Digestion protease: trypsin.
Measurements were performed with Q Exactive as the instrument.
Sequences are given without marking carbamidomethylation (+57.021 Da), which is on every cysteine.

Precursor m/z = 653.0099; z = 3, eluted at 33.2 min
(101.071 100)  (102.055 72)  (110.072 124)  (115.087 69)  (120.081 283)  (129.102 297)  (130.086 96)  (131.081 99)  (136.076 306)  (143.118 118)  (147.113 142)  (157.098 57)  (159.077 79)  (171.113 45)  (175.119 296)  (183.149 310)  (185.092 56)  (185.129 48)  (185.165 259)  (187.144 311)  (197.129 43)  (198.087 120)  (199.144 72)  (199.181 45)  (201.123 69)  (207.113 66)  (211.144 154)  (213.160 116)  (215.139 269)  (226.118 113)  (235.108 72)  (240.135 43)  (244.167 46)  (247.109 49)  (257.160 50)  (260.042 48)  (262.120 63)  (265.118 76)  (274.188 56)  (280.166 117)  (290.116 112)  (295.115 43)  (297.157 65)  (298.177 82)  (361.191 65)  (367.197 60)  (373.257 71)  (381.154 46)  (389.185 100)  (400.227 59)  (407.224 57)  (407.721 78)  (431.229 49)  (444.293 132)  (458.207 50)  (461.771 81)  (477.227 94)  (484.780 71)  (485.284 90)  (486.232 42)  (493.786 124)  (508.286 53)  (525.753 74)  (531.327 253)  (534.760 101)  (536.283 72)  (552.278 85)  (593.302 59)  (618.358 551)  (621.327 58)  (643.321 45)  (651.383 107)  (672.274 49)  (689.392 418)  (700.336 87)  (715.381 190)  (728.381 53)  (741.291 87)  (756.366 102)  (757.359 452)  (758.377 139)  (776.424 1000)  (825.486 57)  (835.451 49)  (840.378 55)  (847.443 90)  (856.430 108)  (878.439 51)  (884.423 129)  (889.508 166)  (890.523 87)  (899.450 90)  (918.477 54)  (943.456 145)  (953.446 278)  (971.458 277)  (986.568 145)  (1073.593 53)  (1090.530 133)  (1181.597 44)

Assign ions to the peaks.
101.071 (imm(Q)), 110.072 (imm(H)), 131.081 (int. SA-CO), 136.076 (imm(Y)), 143.118 (int. AV-CO), 157.098 (int. SP-CO), 159.077 (int. SA), 171.113 (int. AV), 175.119 (y1), 183.149 (int. PL-CO), 185.092 (int. SP), 185.165 (a2), 199.144 (int. VV), 201.123 (int. LS), 211.144 (int. PL), 213.160 (b2), 257.160 (y2-NH3), 274.188 (y2), 280.166 (int. SPL-H2O), 297.157 (b6++), 298.177 (int. SPL), 373.257 (y3), 381.154 (int. DAHG), 444.293 (y4), 477.227 (b9-H2O++), 484.780 (y10-H2O++), 486.232 (b9++), 493.786 (y10++), 508.286 (a5), 525.753 (b10-H2O++), 531.327 (y5), 534.760 (b10++), 536.283 (b5), 593.302 (b6), 618.358 (y6), 689.392 (y7), 756.366 (b7), 757.359 (b15++), 776.424 (y8), 856.430 (a8), 884.423 (b8), 889.508 (y9), 953.446 (b9-H2O), 971.458 (b9), 986.568 (y10), 1073.593 (y11), 1181.597 (b11)

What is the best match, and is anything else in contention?
LVDAHGYQSPLSASSAVVR
ID confidence: firm, 99%
Could also be: -

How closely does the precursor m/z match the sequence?
Error in ppm: +0.7 (calculated m/z 653.0094).

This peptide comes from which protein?
Dolichyl-diphosphooligosaccharide--protein glycosyltransferase subunit 2 (LOC104236922, A0A1U7XQS2, Nicotiana sylvestris), residues 235 to 253 (other genes whose proteins hold it: 2).

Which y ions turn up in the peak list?
y1, y2, y3, y4, y5, y6, y7, y8, y9, y10 and y11.

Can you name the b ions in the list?
b2, b5, b6, b7, b8, b9, b10, b11 and b15.